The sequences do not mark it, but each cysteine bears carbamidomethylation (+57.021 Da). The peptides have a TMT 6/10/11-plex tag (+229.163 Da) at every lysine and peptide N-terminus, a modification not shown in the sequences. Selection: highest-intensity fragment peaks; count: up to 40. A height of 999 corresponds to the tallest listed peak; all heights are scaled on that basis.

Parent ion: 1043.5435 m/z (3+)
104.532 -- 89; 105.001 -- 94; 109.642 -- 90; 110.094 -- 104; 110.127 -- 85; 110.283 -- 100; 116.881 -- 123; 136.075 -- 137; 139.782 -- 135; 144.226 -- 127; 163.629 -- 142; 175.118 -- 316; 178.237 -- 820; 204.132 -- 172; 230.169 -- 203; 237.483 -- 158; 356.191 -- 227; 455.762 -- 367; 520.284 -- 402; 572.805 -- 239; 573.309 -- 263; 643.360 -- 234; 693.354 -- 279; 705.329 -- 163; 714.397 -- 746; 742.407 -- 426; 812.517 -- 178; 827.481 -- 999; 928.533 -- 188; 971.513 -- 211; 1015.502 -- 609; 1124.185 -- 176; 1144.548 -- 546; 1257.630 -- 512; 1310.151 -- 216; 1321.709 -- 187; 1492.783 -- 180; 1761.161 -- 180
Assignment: ADLNAITESSTALQNLIEGSEPVLEER [highly likely]
PTMs: only the fixed ones
Chemical formula: C130[13C]4H223N34[15N]O50
Theoretical neutral mass: 3127.6088 Da
Precursor mass error: -0.0 ppm
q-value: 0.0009
Source protein: Utrophin (UTRN, A0ABI7X2K6)
Protein positions: 1602-1628
Taxon: Felis catus
Precursor neutral mass: 3127.609 Da
Order taken from the database: A1-N4, E8-L16, G19-E21, P22-E26
Annotation:
- y1, 175.12
- cleaved tag, 230.17
- int(LQN), 356.19
- b4, 643.36
- b5, 714.40
- y6, 742.41
- b6, 827.48
- b7, 928.53
- y9, 1015.50
- y10, 1144.55
- y11, 1257.63

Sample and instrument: The origin of the sample is Felis catus. Experimental condition: material: kidney cortex. Digestion: trypsin. Instrument of acquisition: Orbitrap Fusion Lumos.